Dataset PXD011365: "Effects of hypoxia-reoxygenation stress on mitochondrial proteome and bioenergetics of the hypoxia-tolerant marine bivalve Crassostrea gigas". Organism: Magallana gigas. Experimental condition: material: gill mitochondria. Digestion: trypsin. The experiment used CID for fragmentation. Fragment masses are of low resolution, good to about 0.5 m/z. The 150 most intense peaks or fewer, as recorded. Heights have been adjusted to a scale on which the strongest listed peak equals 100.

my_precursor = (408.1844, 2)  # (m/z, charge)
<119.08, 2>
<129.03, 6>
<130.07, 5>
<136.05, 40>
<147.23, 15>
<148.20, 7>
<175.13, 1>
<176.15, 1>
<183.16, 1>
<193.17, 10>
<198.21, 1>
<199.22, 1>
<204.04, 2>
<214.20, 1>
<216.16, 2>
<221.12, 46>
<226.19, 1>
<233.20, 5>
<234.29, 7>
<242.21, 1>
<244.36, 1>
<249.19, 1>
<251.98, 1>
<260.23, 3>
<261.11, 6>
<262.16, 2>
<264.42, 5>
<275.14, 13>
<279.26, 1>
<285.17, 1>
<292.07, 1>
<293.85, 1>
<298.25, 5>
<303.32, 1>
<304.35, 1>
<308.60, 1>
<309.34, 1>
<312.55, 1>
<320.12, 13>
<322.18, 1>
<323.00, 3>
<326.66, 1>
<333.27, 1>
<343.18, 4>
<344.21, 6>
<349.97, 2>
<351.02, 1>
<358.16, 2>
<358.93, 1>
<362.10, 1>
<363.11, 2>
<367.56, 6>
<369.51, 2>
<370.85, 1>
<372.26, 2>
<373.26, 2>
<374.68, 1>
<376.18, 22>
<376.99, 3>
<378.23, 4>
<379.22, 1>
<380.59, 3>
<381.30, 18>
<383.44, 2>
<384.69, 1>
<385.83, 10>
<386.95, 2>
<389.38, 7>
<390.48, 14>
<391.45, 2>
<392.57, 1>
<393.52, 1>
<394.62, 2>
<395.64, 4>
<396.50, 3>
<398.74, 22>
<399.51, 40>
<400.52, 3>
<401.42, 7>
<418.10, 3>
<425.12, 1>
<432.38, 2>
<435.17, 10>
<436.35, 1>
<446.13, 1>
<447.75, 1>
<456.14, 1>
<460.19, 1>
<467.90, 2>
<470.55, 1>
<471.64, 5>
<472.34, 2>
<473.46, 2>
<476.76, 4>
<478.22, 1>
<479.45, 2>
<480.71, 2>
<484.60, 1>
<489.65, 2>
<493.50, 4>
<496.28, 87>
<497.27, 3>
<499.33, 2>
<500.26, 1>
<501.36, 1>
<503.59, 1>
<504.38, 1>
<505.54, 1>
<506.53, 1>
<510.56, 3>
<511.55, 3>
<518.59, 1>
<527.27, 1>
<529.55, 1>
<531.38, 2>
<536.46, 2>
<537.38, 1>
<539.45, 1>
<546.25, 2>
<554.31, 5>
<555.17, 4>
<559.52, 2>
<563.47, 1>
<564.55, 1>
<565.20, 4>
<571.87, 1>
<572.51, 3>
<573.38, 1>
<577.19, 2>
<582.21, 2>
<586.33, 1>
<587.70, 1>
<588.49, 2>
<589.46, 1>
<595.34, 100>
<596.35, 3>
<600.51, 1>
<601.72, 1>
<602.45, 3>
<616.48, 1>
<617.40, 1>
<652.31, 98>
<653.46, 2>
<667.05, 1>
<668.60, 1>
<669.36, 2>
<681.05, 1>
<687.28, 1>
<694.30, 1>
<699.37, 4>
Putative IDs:
  YGVDM[Oxidation]SK: almost certain, 99%
Modified residues: oxidation on M5 | Calculated monoisotopic mass: 814.3531 Da | Matched intensity: 55% | Bonds covered: 6 of 6 | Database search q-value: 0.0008
Peak assignments:
ion	m/z
y1	147.23
a2	193.17
b2	221.12
y2	234.29
b3	320.12
y3	381.30
parent-H2O++	399.51
b4	435.17
b4 isotope	436.35
y4	496.28
y4 isotope	497.27
b5	582.21
y5	595.34
y5 isotope	596.35
y6	652.31
y6 isotope	653.46
b6	669.36